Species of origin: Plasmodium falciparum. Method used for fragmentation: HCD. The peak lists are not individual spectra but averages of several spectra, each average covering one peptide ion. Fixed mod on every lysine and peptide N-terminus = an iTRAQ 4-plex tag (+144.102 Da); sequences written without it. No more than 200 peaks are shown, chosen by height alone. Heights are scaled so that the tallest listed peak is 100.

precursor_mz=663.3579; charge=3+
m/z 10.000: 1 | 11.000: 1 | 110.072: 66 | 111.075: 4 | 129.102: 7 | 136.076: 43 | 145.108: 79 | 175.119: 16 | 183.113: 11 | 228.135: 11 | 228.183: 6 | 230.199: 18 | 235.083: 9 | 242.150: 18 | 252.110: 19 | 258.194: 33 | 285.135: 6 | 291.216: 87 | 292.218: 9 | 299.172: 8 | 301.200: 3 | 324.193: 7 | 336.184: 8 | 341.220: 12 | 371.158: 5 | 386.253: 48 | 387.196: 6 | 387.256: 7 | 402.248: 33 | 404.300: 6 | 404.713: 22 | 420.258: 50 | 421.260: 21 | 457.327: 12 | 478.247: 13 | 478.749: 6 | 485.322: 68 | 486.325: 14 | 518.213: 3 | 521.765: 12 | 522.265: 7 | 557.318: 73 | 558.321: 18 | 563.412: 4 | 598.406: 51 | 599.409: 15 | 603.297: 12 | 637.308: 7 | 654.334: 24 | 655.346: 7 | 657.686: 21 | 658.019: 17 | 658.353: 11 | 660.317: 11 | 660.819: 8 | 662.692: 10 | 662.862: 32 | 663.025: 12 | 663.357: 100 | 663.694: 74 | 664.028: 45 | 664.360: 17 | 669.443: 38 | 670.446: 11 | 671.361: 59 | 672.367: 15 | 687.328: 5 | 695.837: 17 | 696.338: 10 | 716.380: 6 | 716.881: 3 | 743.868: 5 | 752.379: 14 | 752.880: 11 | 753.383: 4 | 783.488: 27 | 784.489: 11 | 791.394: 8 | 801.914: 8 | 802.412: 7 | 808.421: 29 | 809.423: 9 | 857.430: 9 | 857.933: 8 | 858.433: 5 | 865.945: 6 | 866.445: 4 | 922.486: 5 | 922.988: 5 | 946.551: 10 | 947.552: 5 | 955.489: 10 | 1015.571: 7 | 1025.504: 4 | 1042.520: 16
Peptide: IQVLANYSFHNHEK
Conf.: confident
Not ruled out: none found
PTMs: only the fixed ones | Molecular formula: C85[13C]6H138N24[15N]2O24 | Matched intensity: 90%
Identified fragments:
immonium H	110.07
immonium H isotope	111.08
immonium Y	136.08
intact tag	145.11
QV internal	228.14
a1	230.20
HN internal	252.11
b1	258.19
FH internal	285.14
y1	291.22
y1 isotope	292.22
LAN internal	299.17
y4 2+	336.18
QVL internal	341.22
b2	386.25
b2 isotope	387.26
y2-H2O	402.25
y5 2+	404.71
y2	420.26
y2 isotope	421.26
a3	457.33
y6 2+	478.25
y6 2+ isotope	478.75
b3	485.32
b3 isotope	486.33
HNHE internal	518.21
y7 2+	521.77
y7 2+ isotope	522.27
y3	557.32
y3 isotope	558.32
b4	598.41
b4 isotope	599.41
y8 2+	603.30
y4-NH3	654.33
y4-NH3 isotope	655.35
parent-NH3 3+	657.69
parent-NH3 3+ isotope	658.02
parent-NH3 3+ 2nd isotope	658.35
y9 2+	660.32
y9 2+ isotope	660.82
parent 3+	663.36
parent 3+ isotope	663.69
parent 3+ 2nd isotope	664.03
parent 3+ 3rd isotope	664.36
b5	669.44
b5 isotope	670.45
y4	671.36
y4 isotope	672.37
y10-NH3 2+	687.33
y10 2+	695.84
y10 2+ isotope	696.34
b11 2+	716.38
b11 2+ isotope	716.88
y11-NH3 2+	743.87
y11 2+	752.38
y11 2+ isotope	752.88
y11 2+ 2nd isotope	753.38
b6	783.49
b6 isotope	784.49
y5-NH3	791.39
y12 2+	801.91
y12 2+ isotope	802.41
y5	808.42
y5 isotope	809.42
y13-NH3 2+	857.43
y13-NH3 2+ isotope	857.93
y13-NH3 2+ 2nd isotope	858.43
y13 2+	865.95
y13 2+ isotope	866.45
b7	946.55
b7 isotope	947.55
y6	955.49
b8-H2O	1015.57
y7-NH3	1025.50
y7	1042.52